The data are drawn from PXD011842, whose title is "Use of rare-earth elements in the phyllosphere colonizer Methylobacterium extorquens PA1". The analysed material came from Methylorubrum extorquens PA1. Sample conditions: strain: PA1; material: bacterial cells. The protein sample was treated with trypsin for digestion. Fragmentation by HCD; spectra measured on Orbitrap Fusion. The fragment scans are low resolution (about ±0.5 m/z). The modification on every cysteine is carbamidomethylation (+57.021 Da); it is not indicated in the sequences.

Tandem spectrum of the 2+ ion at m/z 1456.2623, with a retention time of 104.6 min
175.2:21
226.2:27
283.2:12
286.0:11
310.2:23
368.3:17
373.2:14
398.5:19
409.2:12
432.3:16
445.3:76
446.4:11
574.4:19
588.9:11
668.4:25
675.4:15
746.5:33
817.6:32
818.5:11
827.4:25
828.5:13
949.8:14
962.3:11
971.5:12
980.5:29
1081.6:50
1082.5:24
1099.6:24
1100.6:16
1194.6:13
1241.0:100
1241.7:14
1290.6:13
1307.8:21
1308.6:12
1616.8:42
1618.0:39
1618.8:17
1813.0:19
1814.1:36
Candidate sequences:
1. AASSDPQGLSGQPVPLVLITYAATEGNVR (prob. 0.99)
Elemental formula: C127H207N35O43
Theoretical neutral mass: 2910.5087 Da
Intensity explained: 73%
Backbone bonds with an ion: 15 of 28
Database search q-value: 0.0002
Observed mass: 2910.510 Da
Annotated peaks:
175.2 → y1
432.3 → b5
445.3 → y4
446.4 → y4 13C
574.4 → y5
675.4 → y6
746.5 → y7
817.6 → y8
818.5 → y8 13C
827.4 → b9
828.5 → b9 13C
962.3 → y18-H2O^2
971.5 → b11
980.5 → y9
1081.6 → y10
1099.6 → b12
1100.6 → b12 13C
1194.6 → y11
1241.0 → y24^2
1307.8 → y12
1308.6 → y12 13C
1616.8 → y15
1618.0 → y15 13C
1813.0 → y17 or b19-H2O
1814.1 → b19-NH3